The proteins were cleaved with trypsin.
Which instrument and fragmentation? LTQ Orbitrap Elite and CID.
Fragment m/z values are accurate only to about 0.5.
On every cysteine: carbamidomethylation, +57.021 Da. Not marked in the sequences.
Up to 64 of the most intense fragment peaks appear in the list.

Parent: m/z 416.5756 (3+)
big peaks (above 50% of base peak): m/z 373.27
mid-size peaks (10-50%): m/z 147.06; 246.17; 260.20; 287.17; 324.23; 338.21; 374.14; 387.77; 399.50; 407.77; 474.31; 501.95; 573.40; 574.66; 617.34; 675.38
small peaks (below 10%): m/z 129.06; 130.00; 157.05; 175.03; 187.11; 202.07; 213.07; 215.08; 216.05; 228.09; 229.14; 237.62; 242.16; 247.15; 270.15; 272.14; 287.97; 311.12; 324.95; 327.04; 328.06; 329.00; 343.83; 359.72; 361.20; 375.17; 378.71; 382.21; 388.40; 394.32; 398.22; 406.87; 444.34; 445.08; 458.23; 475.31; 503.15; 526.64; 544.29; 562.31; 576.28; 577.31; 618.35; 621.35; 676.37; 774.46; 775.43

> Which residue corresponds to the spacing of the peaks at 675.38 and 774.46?
The interval measures 99.08 and matches valine (V), residue mass 99.07.

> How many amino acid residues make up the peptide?
It has 13 residues.

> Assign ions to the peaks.
- y1, 147.06
- y2, 246.17
- y3, 361.20
- y4, 474.31
- y4++, 237.62
- y5, 573.40
- y5++, 287.17
- y12++, 574.66
- b7, 562.31
- b8, 675.38
- b8++, 338.21
- b9, 774.46
- b9++, 387.77
- b10++, 444.34
- b11++, 501.95
- b4-H2O, 373.27
- b7-H2O, 544.29
- b4-H2O M+1, 374.14
- y4 M+1, 475.31
- b8 M+1, 676.37
- b9 M+1, 775.43

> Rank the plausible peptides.
VPHGGGGIVLDVK
Estimated probability: 99%

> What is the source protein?
DNA-directed RNA polymerase subunit beta (rpoB, A0A7W0BZG7), residues 879 to 891.

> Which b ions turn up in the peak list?
b7, b8, b9, b10 and b11.